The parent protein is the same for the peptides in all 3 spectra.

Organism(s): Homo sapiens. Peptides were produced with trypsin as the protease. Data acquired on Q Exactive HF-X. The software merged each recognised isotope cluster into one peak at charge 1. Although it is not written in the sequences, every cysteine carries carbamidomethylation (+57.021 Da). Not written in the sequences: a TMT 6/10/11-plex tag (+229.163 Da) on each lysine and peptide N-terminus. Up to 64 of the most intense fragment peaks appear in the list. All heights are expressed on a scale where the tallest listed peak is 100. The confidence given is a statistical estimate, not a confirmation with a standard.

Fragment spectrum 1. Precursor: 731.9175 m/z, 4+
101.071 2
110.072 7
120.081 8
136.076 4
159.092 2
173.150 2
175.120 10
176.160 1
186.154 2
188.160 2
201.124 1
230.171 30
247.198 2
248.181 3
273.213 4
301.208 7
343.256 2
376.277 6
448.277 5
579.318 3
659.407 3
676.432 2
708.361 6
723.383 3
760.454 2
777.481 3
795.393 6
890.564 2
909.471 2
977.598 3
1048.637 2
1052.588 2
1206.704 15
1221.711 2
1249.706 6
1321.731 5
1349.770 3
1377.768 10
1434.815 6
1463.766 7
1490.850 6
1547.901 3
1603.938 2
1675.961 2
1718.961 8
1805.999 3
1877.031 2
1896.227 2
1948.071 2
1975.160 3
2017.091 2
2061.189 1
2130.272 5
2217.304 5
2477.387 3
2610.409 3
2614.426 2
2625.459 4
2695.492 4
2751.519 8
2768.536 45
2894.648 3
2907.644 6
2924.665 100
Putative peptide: AFMESPKQILDSAASLTGSKR
Conf.: secure, 99%
Fragment assignments:
101.071: imm Q
120.081: imm F
175.120: y1
230.171: tag ion
273.213: a1
301.208: b1
448.277: b2
579.318: b3
659.407: y4-17
676.432: y4
708.361: b4
760.454: y5-17
777.481: y5
795.393: b5
890.564: y6
977.598: y7
1048.637: y8
1206.704: y10
1221.711: a7
1249.706: b7
1321.731: y11
1349.770: a8
1377.768: b8
1434.815: y12
1490.850: b9
1547.901: y13
1603.938: b10
1675.961: y14
1718.961: b11
1805.999: b12
1877.031: b13
1948.071: b14
2017.091: b15-18
2130.272: y16
2217.304: y17
2477.387: y19
2924.665: prec

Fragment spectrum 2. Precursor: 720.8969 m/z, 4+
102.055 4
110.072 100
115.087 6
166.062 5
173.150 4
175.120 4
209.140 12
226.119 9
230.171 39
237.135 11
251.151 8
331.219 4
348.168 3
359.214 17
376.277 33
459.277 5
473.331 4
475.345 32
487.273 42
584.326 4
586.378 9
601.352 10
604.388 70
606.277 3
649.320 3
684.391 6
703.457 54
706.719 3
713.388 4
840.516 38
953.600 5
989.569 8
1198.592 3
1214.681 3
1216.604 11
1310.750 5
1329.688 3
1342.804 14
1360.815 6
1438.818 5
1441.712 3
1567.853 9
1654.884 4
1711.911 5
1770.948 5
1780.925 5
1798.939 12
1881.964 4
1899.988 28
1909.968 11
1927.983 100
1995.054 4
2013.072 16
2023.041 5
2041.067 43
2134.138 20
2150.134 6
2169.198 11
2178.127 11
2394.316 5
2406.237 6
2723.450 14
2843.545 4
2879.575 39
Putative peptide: EQPQPSGKQESGSEIHVEVK
Conf.: secure, 99%
Fragment assignments:
102.055: imm E
110.072: imm H
209.140: int HV-28
226.119: int QP
230.171: tag ion
237.135: int HV
251.151: int IH
331.219: a1
359.214: b1
376.277: y1
459.277: a2
475.345: y2
487.273: b2
584.326: b3
586.378: y3-18
604.388: y3
703.457: y4
840.516: y5
953.600: y6
1310.750: b8
1438.818: b9
1567.853: b10
1654.884: b11
1711.911: b12
1770.948: a13
1780.925: b13-18
1798.939: b13
1899.988: a14
1909.968: b14-18
1927.983: b14
2013.072: a15
2023.041: b15-18
2041.067: b15
2150.134: a16
2169.198: y16
2178.127: b16
2394.316: y18
2406.237: b18

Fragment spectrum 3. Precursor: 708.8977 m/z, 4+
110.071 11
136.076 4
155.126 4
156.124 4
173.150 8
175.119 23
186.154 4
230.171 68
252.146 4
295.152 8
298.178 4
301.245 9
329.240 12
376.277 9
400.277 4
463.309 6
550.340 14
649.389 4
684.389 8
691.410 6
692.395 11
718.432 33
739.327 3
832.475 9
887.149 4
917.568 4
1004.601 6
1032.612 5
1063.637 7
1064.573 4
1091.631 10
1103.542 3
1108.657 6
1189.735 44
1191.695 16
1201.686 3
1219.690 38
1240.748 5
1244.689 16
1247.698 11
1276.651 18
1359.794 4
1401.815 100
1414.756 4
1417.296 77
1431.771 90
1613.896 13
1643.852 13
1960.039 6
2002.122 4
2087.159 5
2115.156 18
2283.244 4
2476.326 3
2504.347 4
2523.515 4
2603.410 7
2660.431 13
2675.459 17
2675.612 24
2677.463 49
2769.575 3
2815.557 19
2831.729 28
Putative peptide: VACKSSQPDPDKNPASSK
Conf.: secure, 99%
Fragment assignments:
230.171: tag ion
301.245: a1
329.240: b1
376.277: y1
400.277: b2
463.309: y2
550.340: y3
684.389: int PDKN
718.432: y5
832.475: y6
917.568: b4
1004.601: b5
1063.637: a6
1091.631: b6
1189.735: y7
1191.695: a7
1201.686: b7-18
1219.690: b7
1401.815: y9
1414.756: b9-17
1431.771: b9
1613.896: y11
1643.852: b11
2087.159: a13
2115.156: b13
2283.244: b15
2504.347: y17

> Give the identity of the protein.
Proliferation marker protein Ki-67 (MKI67, P46013).